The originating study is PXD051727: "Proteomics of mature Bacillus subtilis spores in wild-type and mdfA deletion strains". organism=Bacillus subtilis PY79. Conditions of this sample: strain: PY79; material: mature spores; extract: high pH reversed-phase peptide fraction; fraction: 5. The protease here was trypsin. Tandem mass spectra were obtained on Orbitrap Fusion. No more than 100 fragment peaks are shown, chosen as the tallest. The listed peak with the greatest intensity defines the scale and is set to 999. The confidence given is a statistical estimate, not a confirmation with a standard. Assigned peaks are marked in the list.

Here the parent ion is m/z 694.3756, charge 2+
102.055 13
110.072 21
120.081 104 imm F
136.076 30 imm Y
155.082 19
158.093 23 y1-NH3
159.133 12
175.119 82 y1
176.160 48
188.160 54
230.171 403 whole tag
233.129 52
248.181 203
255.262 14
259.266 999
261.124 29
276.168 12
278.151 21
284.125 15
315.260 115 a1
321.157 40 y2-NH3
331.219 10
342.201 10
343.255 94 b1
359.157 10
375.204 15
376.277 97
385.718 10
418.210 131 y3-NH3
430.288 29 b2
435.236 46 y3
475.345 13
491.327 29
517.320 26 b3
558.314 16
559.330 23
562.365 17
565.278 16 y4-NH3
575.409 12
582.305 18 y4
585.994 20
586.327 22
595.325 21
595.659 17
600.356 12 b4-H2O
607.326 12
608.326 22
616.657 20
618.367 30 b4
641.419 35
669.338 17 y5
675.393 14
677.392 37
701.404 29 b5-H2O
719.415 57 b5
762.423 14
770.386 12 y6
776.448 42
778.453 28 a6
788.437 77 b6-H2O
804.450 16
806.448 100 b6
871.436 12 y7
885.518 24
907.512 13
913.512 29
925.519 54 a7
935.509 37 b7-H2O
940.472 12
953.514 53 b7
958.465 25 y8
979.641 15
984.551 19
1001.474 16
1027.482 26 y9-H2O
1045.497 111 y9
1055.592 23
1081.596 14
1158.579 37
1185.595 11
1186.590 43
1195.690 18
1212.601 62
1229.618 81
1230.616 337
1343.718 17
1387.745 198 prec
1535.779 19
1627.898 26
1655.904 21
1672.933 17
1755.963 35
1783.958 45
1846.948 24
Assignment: (tmt)-ISSTTSFPYR
Match confidence: secure, 99%
Runners-up: none in contention
PTMs: a TMT 6/10/11-plex tag on the N-terminus | Calculated mass: 1386.7346 Da | Precursor error: +1.5 ppm | Matched intensity: 40% | Cleavages seen: 8 of 9 | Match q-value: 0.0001 | Protein match: Extracellular metalloprotease (mpr, P39790) | Species: Bacillus subtilis | Order not shown by the fragments: P8-Y9